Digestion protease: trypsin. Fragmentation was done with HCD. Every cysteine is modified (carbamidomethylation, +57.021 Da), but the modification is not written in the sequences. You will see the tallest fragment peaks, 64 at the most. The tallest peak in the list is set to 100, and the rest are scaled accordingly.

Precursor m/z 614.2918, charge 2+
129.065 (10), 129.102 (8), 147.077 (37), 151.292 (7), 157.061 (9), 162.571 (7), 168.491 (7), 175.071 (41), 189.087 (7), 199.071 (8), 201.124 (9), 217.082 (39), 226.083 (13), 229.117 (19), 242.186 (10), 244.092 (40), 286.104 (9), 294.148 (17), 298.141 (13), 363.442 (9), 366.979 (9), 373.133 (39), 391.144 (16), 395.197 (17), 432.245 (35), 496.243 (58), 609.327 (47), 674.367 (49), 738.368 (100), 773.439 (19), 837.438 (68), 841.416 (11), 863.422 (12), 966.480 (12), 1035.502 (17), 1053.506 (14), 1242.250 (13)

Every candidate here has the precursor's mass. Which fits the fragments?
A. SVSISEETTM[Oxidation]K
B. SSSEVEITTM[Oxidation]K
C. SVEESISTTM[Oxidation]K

B
Matching the b and y ions to the spectrum gives 3 for A, 10 for B and 3 for C.

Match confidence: 99%
Fragment annotation:
| m/z | ion |
|---|---|
| 738.368 | y6 |
| 837.438 | y7 |
| 496.243 | y4 |
| 674.367 | y6-CH4SO |
| 609.327 | y5 |
| 175.071 | b2 |
| 244.092 | b3-H2O |
| 217.082 | internal-SE |
| 373.133 | b4-H2O |
| 147.077 | a2 |
| 432.245 | y4-CH4SO |
| 229.117 | internal-EV |
| 773.439 | y7-CH4SO |
| 395.197 | y3 |
| 294.148 | y2 |
| 1035.502 | y9-H2O |
| 391.144 | b4 |
| 1053.506 | y9 |
| 966.480 | y8 |
| 201.124 | internal-EV-CO |
| 157.061 | b2-H2O |
| 199.071 | internal-SE-H2O |
| 129.102 | y1-H2O |
| 189.087 | internal-SE-CO |